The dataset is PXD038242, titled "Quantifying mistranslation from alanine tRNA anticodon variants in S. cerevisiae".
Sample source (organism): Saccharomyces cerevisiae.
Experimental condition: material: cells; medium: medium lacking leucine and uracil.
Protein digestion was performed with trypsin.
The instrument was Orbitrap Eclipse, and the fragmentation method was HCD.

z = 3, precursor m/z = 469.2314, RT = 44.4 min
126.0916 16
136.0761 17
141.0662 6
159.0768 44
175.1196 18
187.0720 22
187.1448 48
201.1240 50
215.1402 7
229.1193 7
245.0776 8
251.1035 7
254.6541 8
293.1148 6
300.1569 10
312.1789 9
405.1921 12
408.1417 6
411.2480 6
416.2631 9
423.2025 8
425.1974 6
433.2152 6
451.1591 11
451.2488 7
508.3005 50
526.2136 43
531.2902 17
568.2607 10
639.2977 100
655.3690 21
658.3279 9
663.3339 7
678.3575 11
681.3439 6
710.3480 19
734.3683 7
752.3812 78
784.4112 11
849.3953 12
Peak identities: {"175.1196": "y1", "312.1789": "y2", "411.2480": "y3", "508.3005": "y4", "254.6541": "y4^2", "655.3690": "y5", "784.4112": "y6", "215.1402": "b2", "187.1448": "a2", "408.1417": "EDY internal", "136.0761": "immonium Y"}
Match: TIEDYEFPVHR
P(correct): 99%
Molecular formula: C64H92N16O20; Calculated monoisotopic mass: 1404.6674 Da; Precursor error: +3.5 ppm; Intensity explained: 26%; Cleavages seen: 7 of 10; Protein: Nicotinamide/nicotinic acid mononucleotide adenylyltransferase 2 (NMA2, P53204); Position in protein: 137-147; Organism: Saccharomyces cerevisiae; Precursor neutral mass: 1404.672 Da; Stretches of unproven order: T1-I2, E3-Y5